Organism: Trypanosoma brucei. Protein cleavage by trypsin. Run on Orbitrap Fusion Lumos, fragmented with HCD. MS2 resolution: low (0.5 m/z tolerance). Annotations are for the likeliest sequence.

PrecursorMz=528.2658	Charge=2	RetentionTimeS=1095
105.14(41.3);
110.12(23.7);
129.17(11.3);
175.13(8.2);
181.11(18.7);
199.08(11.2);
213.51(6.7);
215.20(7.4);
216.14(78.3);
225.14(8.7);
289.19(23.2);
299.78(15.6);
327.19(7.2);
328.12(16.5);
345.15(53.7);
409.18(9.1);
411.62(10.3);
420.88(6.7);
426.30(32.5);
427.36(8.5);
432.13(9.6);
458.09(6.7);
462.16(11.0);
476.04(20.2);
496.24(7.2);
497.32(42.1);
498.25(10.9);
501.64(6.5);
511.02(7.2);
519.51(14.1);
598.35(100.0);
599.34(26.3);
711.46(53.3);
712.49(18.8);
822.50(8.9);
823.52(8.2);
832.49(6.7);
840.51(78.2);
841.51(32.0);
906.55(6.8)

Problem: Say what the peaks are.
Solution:
175.13,y1 +R
289.19,y3 +GG
426.30,y4 +H
497.32,y5 +A
598.35,y6 +T
299.78,y6++
711.46,y7 +I
840.51,y8 +E
420.88,y8++
216.14,b2 +SQ
345.15,b3 +E
215.20,y2-NH3
409.18,y4-NH3
822.50,y8-H2O
476.04,y9-H2O++
199.08,b2-NH3
327.19,b3-H2O
328.12,b3-NH3
519.51,prec-H2O++
110.12,imm. H
427.36,y4 isotope
498.25,y5 isotope
599.34,y6 isotope
712.49,y7 isotope
841.51,y8 isotope

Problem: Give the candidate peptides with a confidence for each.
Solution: SQEITAHGGR, probability 99%

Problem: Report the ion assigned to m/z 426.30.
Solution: Ion: y4. m/z: 426.30. Corresponds to the last 4 residues (HGGR), charge 1+.

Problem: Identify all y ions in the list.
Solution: y1, y3, y4, y5, y6, y7 and y8.

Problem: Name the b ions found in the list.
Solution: b2 and b3.

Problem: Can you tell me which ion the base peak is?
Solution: The ion at m/z 598.35 is y6, corresponding to the last 6 residues (TAHGGR), charge 1+.